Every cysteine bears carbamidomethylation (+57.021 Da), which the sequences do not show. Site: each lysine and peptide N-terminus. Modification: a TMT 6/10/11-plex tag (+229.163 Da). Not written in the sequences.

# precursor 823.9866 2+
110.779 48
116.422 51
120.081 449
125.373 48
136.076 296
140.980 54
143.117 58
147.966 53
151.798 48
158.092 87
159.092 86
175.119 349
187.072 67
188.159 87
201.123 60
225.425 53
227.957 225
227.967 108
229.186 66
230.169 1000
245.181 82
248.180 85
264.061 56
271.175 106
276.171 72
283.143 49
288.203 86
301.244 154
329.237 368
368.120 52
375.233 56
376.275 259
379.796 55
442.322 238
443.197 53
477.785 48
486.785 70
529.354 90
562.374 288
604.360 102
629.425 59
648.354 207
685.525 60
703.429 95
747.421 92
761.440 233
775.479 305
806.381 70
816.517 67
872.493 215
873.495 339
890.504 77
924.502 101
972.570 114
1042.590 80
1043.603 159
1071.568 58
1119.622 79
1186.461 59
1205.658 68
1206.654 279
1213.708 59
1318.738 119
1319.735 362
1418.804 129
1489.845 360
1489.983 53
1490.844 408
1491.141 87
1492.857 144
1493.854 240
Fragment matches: [(175.119, "y1 +R"), (288.203, "y2 +I"), (775.479, "y7"), (890.504, "y8 +D"), (1205.658, "y11 +SVE"), (1318.738, "y12 +L"), (329.237, "b1 +V"), (442.322, "b2 +L"), (529.354, "b3 +S"), (872.493, "b6 +VED"), (1042.590, "b8 +VA"), (158.092, "y1-17"), (271.175, "y2-17"), (301.244, "a1"), (120.081, "immonium F"), (230.169, "intact tag")]
Proposed peptide: VLSVEDVALGFIR
ID confidence: 0.99
Mods: only the fixed ones; Intensity explained: 36%

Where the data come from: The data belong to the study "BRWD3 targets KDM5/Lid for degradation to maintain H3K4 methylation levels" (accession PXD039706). The sample was prepared from Drosophila melanogaster. Sample details: material: embryos; time: 18-24 h after egg laying; extract: anti-HA immunoprecipitation; mixed conditions: BRWD3-HA IP and Oregon-R control IP, 3 replicates each. Digestion enzyme: trypsin. The measurements used Orbitrap Fusion as the mass spectrometer and HCD for fragmentation.